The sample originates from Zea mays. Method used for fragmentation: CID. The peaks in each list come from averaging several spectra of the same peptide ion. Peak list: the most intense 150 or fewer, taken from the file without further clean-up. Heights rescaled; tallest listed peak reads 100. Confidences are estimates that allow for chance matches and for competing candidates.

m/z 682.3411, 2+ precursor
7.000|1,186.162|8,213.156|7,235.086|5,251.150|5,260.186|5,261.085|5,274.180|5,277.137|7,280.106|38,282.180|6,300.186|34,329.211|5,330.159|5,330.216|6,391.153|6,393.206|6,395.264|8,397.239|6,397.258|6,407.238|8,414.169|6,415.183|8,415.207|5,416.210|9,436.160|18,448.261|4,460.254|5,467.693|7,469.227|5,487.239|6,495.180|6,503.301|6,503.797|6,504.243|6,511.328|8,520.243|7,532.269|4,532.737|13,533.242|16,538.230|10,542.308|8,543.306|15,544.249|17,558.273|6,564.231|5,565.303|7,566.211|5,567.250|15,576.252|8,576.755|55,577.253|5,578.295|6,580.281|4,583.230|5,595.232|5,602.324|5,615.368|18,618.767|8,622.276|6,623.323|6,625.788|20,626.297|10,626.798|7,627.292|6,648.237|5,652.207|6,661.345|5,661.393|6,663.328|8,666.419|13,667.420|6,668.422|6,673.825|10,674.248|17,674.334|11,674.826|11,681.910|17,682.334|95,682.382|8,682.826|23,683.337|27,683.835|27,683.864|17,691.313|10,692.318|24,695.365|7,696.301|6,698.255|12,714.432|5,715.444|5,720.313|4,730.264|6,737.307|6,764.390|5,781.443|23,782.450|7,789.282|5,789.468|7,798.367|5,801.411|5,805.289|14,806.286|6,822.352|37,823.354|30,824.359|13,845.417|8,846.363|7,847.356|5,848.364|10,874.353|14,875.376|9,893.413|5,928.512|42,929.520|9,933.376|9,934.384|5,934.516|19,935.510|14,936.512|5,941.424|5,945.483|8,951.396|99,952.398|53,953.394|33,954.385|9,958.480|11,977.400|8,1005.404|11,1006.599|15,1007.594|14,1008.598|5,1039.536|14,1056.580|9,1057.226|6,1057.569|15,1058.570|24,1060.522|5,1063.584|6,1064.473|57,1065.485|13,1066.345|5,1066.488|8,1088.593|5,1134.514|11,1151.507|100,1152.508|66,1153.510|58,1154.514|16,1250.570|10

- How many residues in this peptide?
  It has 11 residues.

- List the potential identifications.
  {"IVSIEMFEHMK": 0.99}

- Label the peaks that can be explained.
  b2 = 213.156; b3-H2O = 282.180; b3 = 300.186; internal SIE = 330.159; b4-H2O = 395.264; internal FEH = 414.169; y3 = 415.207; y7-NH3²⁺ = 467.693; y8²⁺ = 532.737; y8²⁺ M+1 = 533.242; b5 = 542.308; y4 = 544.249; y9-H2O²⁺ = 567.250; y9²⁺ = 576.252; y10²⁺ = 625.788; y10²⁺ M+1 = 626.297; y10²⁺ M+2 = 626.798; y10²⁺ M+3 = 627.292; prec-NH3²⁺ = 673.825; prec-NH3²⁺ M+1 = 674.334; prec-NH3²⁺ M+2 = 674.826; prec²⁺ = 682.334; prec²⁺ M+1 = 682.826; prec²⁺ M+2 = 683.337; prec²⁺ M+3 = 683.835; y5 = 691.313; y6 = 822.352; y6 M+1 = 823.354; y6 M+2 = 824.359; y7-H2O = 933.376; y7-H2O M+1 = 934.384; y7 = 951.396; y7 M+1 = 952.398; y7 M+2 = 953.394; y7 M+3 = 954.385; y8 = 1064.473; y8 M+1 = 1065.485; y8 M+2 = 1066.488; y9 = 1151.507; y9 M+1 = 1152.508; y9 M+2 = 1153.510; y9 M+3 = 1154.514; y10 = 1250.570

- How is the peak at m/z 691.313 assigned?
  m/z 691.313 represents y5, namely the last 5 residues (FEHMK), charge 1+.